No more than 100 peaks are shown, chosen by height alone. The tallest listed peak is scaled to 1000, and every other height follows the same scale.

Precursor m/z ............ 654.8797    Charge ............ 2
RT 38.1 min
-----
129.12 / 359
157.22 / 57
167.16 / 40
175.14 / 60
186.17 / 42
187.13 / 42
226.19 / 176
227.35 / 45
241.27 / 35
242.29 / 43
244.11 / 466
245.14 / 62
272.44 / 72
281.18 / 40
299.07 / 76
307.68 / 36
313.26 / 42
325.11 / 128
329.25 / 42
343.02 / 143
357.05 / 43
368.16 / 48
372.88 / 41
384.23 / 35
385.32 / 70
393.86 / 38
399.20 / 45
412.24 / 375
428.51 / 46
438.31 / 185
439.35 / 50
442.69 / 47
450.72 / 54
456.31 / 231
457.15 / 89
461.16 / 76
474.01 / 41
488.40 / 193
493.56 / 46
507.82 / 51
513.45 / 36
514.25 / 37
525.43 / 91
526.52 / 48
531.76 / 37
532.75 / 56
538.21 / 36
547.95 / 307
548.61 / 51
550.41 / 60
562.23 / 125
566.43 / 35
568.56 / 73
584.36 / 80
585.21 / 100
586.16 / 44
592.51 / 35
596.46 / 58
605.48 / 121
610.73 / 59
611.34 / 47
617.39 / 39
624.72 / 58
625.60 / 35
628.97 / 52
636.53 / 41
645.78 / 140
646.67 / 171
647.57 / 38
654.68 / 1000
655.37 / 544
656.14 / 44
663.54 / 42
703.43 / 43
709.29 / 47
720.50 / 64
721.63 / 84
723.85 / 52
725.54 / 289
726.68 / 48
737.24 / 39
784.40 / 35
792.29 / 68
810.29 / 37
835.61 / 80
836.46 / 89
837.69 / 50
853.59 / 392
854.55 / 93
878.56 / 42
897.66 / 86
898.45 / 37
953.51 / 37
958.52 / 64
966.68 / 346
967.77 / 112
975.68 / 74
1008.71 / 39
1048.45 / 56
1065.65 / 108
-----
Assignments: 244.11 is y2, 412.24 is y4, 525.43 is y5, 725.54 is y7, 853.59 is y8, 966.68 is y9, 547.95 is y10++, 605.48 is y11++, 343.02 is b3, 456.31 is b4, 584.36 is b5, 784.40 is b7, 897.66 is b8, 1065.65 is b10, 129.12 is y1-H2O, 226.19 is y2-H2O, 325.11 is b3-H2O, 438.31 is b4-H2O, 566.43 is b5-H2O, 187.13 is a2, 645.78 is parent-H2O++, 457.15 is b4 13C, 726.68 is y7 13C, 854.55 is y8 13C, 967.77 is y9 13C
First choice: VDKLQAELPAPK
Probability correct: 0.99
Close rivals: nothing close
Modifications: none | Calculated mass: 1307.7449 Da | Cleavages seen: 8 of 11 | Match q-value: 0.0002 | Protein's organism: Methylorubrum extorquens

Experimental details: Origin (species): Methylorubrum extorquens PA1. The sample: strain: PA1; material: bacterial cells; setting: in planta (Arabidopsis thaliana phyllosphere). Protease used: trypsin. Acquisition details: instrument Orbitrap Fusion, fragmentation HCD. Fragment m/z values are accurate only to about 0.5.